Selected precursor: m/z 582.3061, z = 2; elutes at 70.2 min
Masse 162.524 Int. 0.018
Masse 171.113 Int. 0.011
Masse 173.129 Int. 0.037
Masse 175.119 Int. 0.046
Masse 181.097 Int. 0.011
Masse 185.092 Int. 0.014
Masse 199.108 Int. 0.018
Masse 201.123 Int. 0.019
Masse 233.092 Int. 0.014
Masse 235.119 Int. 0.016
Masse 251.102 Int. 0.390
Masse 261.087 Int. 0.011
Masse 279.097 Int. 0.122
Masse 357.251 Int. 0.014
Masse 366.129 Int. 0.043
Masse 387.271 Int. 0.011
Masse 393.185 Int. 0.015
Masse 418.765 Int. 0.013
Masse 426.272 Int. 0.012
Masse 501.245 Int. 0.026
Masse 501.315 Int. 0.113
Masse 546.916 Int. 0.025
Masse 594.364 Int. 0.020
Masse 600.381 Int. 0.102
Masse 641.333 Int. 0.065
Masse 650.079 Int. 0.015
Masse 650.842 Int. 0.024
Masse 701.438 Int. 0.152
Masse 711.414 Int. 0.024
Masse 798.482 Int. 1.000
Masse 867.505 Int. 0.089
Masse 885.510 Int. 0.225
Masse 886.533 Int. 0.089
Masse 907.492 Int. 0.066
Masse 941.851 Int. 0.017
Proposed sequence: DYSPTVNVLR [99%]
Chemical formula: C51H82N14O17
Monoisotopic mass: 1162.5982 Da
Mass error: -0.5 ppm
Explained intensity: 79%
Cleavages seen: 6 of 9
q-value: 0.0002
Neutral mass: 1162.598 Da
Ion assignments: 175.119 is y1, 387.271 is y3, 501.315 is y4, 600.381 is y5, 798.482 is y7, 885.510 is y8, 279.097 is b2, 366.129 is b3, 867.505 is y8-H2O, 261.087 is b2-H2O, 251.102 is a2, 171.113 is int. PT-CO, 173.129 is int. TV-CO, 181.097 is int. PT-H2O, 185.092 is int. SP, 199.108 is int. PT, 201.123 is int. TV, 426.272 is int. VNVL

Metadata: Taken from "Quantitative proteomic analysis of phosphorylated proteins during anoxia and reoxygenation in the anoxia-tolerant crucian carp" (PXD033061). Sample origin: Carassius carassius. Recorded for this sample: material: brain; extract: phosphopeptides (TiO2 enrichment). Proteins were subjected to digestion with trypsin. The peptides were measured on Q Exactive.